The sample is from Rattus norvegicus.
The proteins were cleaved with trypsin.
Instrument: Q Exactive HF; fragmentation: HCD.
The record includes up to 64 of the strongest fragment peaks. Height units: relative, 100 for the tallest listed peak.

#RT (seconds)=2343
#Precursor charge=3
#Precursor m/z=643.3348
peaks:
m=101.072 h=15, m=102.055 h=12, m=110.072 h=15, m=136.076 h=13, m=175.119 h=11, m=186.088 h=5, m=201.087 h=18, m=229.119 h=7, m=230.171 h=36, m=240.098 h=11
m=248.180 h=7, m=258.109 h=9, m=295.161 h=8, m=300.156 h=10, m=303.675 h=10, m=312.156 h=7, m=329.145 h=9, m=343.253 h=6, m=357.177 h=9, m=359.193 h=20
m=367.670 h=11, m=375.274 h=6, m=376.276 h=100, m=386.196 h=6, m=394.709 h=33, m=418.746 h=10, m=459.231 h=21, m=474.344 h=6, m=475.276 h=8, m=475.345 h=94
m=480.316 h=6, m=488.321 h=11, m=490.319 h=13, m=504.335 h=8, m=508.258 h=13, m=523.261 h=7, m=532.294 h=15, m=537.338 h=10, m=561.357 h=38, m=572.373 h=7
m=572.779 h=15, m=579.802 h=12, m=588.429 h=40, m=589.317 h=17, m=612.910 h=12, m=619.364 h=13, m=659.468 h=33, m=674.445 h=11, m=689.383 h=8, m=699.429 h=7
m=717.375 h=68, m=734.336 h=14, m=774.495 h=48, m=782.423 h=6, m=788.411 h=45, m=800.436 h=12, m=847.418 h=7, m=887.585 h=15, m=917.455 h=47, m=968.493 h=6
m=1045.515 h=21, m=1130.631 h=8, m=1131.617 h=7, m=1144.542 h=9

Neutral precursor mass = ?
With 1.00728 as the proton mass, (m/z − 1.00728) × 3 = 1926.983 Da.

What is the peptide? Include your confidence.
[+229.1629]-DM[+15.9949]NQILDAYENK[+229.1629]
Conf.: high
Close rivals: nothing close

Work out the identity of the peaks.
376.276 -> y1; 230.171 -> cleaved tag; 589.317 -> y8-NH3++; 101.072 -> immonium Q; 734.336 -> b4; 490.319 -> y2; 136.076 -> immonium Y; 619.364 -> y3; 102.055 -> immonium E; 847.418 -> b5; 782.423 -> y4; 968.493 -> y6

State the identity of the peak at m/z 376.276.
m/z 376.276 corresponds to y1, i.e. the last residue (K), charge 1+.

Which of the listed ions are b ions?
b4 and b5.

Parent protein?
Tryptophan--tRNA ligase, cytoplasmic (Wars1, Q6P7B0), residues 146 to 157 (not unique: other genes encoding it, 1).